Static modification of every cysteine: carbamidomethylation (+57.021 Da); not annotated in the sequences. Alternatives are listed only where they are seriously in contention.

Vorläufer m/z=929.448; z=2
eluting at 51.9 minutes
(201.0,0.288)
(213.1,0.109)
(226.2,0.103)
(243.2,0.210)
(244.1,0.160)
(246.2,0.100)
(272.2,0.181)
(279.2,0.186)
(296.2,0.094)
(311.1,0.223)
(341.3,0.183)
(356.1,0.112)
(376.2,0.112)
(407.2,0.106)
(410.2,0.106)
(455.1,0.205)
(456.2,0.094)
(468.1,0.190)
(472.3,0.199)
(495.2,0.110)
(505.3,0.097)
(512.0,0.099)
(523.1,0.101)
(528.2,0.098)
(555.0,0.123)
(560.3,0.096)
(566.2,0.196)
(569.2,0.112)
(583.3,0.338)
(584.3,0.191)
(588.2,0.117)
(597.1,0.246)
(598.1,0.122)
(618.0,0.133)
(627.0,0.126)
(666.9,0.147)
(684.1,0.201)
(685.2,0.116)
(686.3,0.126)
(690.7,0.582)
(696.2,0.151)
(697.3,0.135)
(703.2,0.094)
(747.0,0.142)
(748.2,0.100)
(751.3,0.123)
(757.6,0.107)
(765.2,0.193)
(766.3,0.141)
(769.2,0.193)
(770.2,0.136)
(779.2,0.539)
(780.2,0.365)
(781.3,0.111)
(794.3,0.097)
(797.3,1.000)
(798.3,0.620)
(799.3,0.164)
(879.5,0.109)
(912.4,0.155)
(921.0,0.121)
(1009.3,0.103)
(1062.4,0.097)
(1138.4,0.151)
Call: HGCLESLPDQNQLSLF
P(correct): 99%
Other contenders: none in contention
Modifications: only the fixed ones | Molecular formula: C80H124N22O27S | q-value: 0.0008 | Protein match: DNA polymerase III PolC-type (polC, P13267) | Species: Bacillus subtilis | Order not fixed by the main ion series: H1-L4, P8-D9, Q10-Q12, L13-S14, L15-F16
Annotation:
(201.0,0.288) <?>
(213.1,0.109) <?>
(226.2,0.103) <?>
(243.2,0.210) <?>
(244.1,0.160) <?>
(246.2,0.100) <?>
(272.2,0.181) <?>
(279.2,0.186) <y2>
(296.2,0.094) <?>
(311.1,0.223) <?>
(341.3,0.183) <?>
(356.1,0.112) <?>
(376.2,0.112) <?>
(407.2,0.106) <?>
(410.2,0.106) <?>
(455.1,0.205) <?>
(456.2,0.094) <?>
(468.1,0.190) <b4>
(472.3,0.199) <?>
(495.2,0.110) <?>
(505.3,0.097) <?>
(512.0,0.099) <?>
(523.1,0.101) <?>
(528.2,0.098) <?>
(555.0,0.123) <?>
(560.3,0.096) <?>
(566.2,0.196) <?>
(569.2,0.112) <a5>
(583.3,0.338) <?>
(584.3,0.191) <?>
(588.2,0.117) <?>
(597.1,0.246) <b5>
(598.1,0.122) <b5 isotope>
(618.0,0.133) <?>
(627.0,0.126) <?>
(666.9,0.147) <?>
(684.1,0.201) <b6>
(685.2,0.116) <b6 isotope>
(686.3,0.126) <?>
(690.7,0.582) <b12(2+)>
(696.2,0.151) <?>
(697.3,0.135) <?>
(703.2,0.094) <?>
(747.0,0.142) <?>
(748.2,0.100) <?>
(751.3,0.123) <?>
(757.6,0.107) <?>
(765.2,0.193) <?>
(766.3,0.141) <?>
(769.2,0.193) <a7>
(770.2,0.136) <?>
(779.2,0.539) <b7-H2O>
(780.2,0.365) <?>
(781.3,0.111) <?>
(794.3,0.097) <?>
(797.3,1.000) <b7>
(798.3,0.620) <b7 isotope>
(799.3,0.164) <?>
(879.5,0.109) <?>
(912.4,0.155) <?>
(921.0,0.121) <?>
(1009.3,0.103) <b9>
(1062.4,0.097) <?>
(1138.4,0.151) <?>

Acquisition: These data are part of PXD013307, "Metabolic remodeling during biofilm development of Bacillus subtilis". Sample: Bacillus subtilis subsp. subtilis NCIB 3610 = ATCC 6051 = DSM 10. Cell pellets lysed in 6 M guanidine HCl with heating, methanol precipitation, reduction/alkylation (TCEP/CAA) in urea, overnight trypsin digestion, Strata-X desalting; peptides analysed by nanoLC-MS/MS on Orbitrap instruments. Proteolysis: trypsin. Precursors were fragmented using HCD. Fragment m/z values are accurate only to about 0.5.